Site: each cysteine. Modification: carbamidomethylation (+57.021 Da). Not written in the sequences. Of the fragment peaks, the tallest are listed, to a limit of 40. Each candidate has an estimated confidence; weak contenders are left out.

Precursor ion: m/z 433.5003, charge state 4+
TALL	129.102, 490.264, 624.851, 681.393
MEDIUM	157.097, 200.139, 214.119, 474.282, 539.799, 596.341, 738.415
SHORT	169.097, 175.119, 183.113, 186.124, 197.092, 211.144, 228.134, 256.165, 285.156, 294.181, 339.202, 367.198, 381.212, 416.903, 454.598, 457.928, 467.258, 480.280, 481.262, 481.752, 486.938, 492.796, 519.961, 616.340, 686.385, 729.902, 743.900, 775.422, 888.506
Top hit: GVVNLGLVPRHDWLR
ID confidence: almost certain, 99%
Other contenders: none in contention
PTMs: none | Theoretical neutral mass: 1729.9740 Da | Mass error: -1.1 ppm | Explained intensity: 90% | Backbone bonds with an ion: 9 of 14 | Neutral mass: 1729.972 Da
Assigned peaks: y1 +R 175.119 | y3 +WL 474.282 | y7(2+) 490.264 | y8(2+) +V 539.799 | y9(2+) +L 596.341 | y10(2+) +G 624.851 | y10(3+) 416.903 | y11(2+) +L 681.393 | y11(3+) 454.598 | y12(2+) +N 738.415 | b2 +GV 157.097 | b3 +V 256.165 | y7-H2O(2+) 481.262 | y7-NH3(2+) 481.752 | y10-NH3(2+) 616.340 | y12-NH3(2+) 729.902 | a2 129.102 | VN-CO internal 186.124 | NL-CO internal 200.139 | VN internal 214.119 | NL internal 228.134 | NLG internal 285.156

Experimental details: Experimental condition: run type: standard. The data were collected using HCD fragmentation. The sample consists of synthetic peptides.